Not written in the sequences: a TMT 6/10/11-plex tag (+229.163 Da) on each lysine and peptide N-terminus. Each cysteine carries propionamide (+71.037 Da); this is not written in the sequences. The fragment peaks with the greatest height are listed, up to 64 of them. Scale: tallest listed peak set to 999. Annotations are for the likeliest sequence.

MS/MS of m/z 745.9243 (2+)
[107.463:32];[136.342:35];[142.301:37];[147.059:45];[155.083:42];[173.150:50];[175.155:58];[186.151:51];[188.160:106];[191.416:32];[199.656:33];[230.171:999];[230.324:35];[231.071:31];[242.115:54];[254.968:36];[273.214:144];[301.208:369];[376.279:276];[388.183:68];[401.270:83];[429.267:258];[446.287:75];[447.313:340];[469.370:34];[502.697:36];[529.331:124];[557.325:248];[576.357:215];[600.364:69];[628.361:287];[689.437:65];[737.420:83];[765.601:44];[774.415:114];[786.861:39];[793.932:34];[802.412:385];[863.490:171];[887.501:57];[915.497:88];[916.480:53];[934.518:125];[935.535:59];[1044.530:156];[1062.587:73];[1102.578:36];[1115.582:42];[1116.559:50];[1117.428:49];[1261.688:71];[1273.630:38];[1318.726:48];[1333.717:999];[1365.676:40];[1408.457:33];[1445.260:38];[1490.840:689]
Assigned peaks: 230.171 (cleaved tag); 273.214 (a1); 301.208 (b1); 376.279 (y1); 401.270 (a2); 429.267 (b2); 447.313 (y2); 529.331 (a3); 557.325 (b3); 576.357 (y3); 600.364 (a4); 628.361 (b4); 689.437 (y4); 737.420 (prec-17^2); 774.415 (a5); 802.412 (b5); 863.490 (y5); 887.501 (a6); 915.497 (b6); 934.518 (y6); 1044.530 (b7); 1062.587 (y7); 1115.582 (b8); 1490.840 (prec)
Peptide candidates:
1. AQQACIEAK, probability 0.99
Mods: only the fixed ones | Share of listed intensity explained: 68% | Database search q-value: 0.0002 | Protein match: E3 ubiquitin-protein ligase CHIP (Stub1, Q9WUD1) | Location: 196-204 | Residues the ladder does not order: none

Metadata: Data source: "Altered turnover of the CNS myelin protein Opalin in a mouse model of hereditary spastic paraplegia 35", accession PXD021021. The biological material was derived from Mus musculus. Experimental condition: material: brain myelin; mixed conditions: wild type and FA2H knockout at 6, 13 and 17 months. The peptides result from digestion with trypsin. The peptides were measured on LTQ Orbitrap Velos. Peaks come from MaxQuant's processed lists, in which most multiply charged fragments are given as 1+.